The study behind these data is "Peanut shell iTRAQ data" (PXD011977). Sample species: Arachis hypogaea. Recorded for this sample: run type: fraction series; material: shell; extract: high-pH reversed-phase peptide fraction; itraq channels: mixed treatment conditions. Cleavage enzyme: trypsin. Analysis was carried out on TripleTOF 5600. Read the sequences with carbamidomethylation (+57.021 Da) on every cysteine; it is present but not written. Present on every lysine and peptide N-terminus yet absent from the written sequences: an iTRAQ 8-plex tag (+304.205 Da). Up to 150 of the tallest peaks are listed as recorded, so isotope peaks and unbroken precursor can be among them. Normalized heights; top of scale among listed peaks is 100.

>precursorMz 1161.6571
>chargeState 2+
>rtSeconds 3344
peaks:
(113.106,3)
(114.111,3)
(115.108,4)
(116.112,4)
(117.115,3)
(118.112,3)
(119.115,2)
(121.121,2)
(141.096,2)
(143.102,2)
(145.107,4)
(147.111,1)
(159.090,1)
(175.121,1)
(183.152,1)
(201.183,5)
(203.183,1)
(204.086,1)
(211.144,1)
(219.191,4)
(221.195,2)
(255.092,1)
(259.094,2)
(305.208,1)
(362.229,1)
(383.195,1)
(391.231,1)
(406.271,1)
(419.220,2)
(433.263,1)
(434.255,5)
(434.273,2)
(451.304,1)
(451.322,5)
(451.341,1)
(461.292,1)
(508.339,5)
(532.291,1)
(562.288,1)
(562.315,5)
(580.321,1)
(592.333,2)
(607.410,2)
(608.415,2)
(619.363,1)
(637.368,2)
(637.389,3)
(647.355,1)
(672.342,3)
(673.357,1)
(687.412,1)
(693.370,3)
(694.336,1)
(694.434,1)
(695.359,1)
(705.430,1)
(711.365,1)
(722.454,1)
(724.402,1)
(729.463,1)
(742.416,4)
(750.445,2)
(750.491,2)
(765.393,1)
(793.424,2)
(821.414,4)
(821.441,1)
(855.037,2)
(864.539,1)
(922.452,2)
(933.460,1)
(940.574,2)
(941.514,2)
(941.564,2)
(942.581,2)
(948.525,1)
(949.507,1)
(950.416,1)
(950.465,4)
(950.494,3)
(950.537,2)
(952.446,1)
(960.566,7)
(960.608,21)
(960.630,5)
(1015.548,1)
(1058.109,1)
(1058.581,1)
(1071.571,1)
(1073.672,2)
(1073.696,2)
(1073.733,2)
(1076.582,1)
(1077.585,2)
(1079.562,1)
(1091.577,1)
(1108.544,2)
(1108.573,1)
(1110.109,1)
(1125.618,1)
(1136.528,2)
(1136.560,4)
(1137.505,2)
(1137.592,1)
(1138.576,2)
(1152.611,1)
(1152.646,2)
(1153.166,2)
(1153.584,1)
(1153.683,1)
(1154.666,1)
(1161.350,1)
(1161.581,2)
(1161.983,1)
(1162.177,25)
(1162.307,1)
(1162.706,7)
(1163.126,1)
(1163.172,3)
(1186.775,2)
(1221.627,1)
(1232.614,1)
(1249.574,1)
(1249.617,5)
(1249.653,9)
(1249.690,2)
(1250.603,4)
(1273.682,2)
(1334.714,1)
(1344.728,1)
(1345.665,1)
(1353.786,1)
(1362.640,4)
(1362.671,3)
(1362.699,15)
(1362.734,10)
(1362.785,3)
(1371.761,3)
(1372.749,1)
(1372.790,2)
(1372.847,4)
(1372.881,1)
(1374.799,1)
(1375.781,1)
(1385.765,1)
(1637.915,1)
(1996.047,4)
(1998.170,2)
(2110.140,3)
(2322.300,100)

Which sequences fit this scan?
  EQMQEWLIPLLEGK (prob. 99%)

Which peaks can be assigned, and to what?
113.106,reporter ion
114.111,reporter ion
115.108,reporter ion
116.112,reporter ion
117.115,reporter ion
118.112,reporter ion
119.115,reporter ion
121.121,reporter ion
159.090,W immonium
434.255,b(1)
451.322,y(1)
508.339,y(2)
562.315,b(2)
619.363,y(3)-H2O
637.389,y(3)
793.424,a(4)
821.414,b(4)
942.581,y(6)-H2O
950.465,b(5)
960.608,y(6)
1073.696,y(7)
1108.544,a(6)
1136.528,b(6)
1152.646,p-H2O++
1186.775,y(8)
1221.627,a(7)
1232.614,b(7)-NH3
1249.617,b(7)
1334.714,a(8)
1345.665,b(8)-NH3
1362.699,b(8)
1372.847,y(9)
2322.300,p

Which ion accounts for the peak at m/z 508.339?
m/z 508.339 is due to y(2), that is, the last 2 residues (GK), charge 1+.